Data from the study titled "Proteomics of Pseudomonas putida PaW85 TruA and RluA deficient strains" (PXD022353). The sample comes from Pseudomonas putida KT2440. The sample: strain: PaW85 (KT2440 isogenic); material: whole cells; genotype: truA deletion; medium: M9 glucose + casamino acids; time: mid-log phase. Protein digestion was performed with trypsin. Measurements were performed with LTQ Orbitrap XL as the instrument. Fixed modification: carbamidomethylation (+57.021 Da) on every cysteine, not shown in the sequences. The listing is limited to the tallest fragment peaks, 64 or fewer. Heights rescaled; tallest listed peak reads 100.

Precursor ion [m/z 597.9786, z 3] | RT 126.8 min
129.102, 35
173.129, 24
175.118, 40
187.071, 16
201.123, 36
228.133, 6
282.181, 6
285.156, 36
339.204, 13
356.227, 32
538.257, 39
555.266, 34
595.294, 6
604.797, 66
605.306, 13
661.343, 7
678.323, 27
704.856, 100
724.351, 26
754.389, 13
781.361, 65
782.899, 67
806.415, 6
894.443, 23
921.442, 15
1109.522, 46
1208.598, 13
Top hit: GGLGVSIVSTN(deam)KGVMTDR, 99%
Modifications: deamidation on N11; Elemental formula: C74H130N22O27S; Precursor error: -3.2 ppm; Intensity explained: 66%; Bond coverage: 10 of 17; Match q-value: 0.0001; Organism: Pseudomonas putida; Order taken from the database: G1-L3, S9-T10, G13-D17
Ion assignments: 173.129 -> SI-CO internal; 175.118 -> y1; 201.123 -> SI internal; 228.133 -> b3; 285.156 -> b4; 555.266 -> y10++; 604.797 -> y11++; 661.343 -> y12++; 678.323 -> y6; 704.856 -> y13++; 754.389 -> y14++; 782.899 -> y15++; 806.415 -> y7; 921.442 -> y8; 1109.522 -> y10; 1208.598 -> y11